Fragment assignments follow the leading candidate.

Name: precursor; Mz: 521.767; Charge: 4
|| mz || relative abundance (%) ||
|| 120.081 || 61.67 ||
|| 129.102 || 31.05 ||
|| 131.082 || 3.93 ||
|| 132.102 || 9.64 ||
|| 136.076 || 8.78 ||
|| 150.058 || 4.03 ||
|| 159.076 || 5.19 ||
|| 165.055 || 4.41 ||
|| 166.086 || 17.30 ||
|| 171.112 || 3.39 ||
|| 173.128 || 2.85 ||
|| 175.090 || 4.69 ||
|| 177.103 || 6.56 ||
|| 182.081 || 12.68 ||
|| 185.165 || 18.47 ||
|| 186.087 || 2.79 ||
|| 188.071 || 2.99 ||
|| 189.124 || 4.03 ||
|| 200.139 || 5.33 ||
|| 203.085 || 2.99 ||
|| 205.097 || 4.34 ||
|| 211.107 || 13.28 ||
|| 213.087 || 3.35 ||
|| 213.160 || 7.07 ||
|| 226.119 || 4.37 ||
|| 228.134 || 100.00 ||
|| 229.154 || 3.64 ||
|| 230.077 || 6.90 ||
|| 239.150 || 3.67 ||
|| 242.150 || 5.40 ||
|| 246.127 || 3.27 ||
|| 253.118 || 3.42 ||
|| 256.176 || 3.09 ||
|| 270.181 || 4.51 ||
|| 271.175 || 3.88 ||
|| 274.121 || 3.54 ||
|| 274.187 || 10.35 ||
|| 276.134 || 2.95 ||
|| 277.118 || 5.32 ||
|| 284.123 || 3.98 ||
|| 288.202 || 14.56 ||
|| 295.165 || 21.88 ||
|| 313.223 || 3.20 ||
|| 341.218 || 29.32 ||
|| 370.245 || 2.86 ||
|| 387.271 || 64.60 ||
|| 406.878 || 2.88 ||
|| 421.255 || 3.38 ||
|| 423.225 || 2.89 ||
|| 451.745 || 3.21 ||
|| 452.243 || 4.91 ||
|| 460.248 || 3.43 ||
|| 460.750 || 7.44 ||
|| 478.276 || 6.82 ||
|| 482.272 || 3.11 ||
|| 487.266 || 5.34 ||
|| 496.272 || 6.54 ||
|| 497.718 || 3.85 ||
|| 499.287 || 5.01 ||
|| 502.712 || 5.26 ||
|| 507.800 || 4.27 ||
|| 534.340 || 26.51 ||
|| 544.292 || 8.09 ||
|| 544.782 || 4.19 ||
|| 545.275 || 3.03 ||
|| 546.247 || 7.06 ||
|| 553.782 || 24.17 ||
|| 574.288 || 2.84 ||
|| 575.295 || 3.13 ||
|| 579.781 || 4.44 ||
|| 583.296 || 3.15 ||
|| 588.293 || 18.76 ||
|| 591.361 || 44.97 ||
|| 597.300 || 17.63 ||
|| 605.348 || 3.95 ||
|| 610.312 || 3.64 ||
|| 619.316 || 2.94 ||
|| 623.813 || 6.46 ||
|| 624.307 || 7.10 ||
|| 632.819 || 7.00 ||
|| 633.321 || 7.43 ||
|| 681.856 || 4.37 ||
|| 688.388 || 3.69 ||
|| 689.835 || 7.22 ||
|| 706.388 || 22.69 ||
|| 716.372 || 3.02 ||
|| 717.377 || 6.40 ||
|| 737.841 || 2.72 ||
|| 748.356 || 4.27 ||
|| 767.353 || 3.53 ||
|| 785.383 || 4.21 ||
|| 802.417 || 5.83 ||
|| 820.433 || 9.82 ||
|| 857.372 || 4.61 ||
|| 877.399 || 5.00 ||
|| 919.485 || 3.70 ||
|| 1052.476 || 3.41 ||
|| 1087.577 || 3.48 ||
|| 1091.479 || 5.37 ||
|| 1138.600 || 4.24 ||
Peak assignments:
132.10  y1
288.20  y2
387.27  y3
534.34  y4
591.36  y5
706.39  y6
820.43  y7
213.16  b2
460.75  b9^2
496.27  b10^2
553.78  b11^2
597.30  b12^2
632.82  b13^2
689.84  b14^2
271.18  y2-NH3
370.25  y3-NH3
802.42  y7-H2O
451.75  b9-H2O^2
452.24  b9-NH3^2
487.27  b10-H2O^2
544.78  b11-H2O^2
545.28  b11-NH3^2
588.29  b12-H2O^2
623.81  b13-H2O^2
624.31  b13-NH3^2
767.35  b16-NH3^2
185.17  a2
131.08  int. SA-CO
159.08  int. SA
177.10  int. GF-CO
186.09  int. AN
205.10  int. GF
230.08  int. ND
256.18  int. VR
120.08  immonium F
633.32  b13^2 13C
Candidates, best first: {"VLKHSGPNSADSANDGFVRL": "99%"}
Modified residues: none
Chemical formula: C89H142N28O30
Calculated mass: 2083.0447 Da
Matched intensity: 50%
Protein: Heterogeneous nuclear ribonucleoprotein F (HNRNPF, P52597)
Protein positions: 96-115
Taxon: Homo sapiens
Neutral mass: 2083.039 Da

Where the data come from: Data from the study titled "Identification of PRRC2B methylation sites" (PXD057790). The sample was sourced from Homo sapiens. Sample details: strain: HEK 293T; extract: chymotrypsin digest. The peptides come from proteins digested with chymotrypsin. Instrument: Q Exactive, HCD.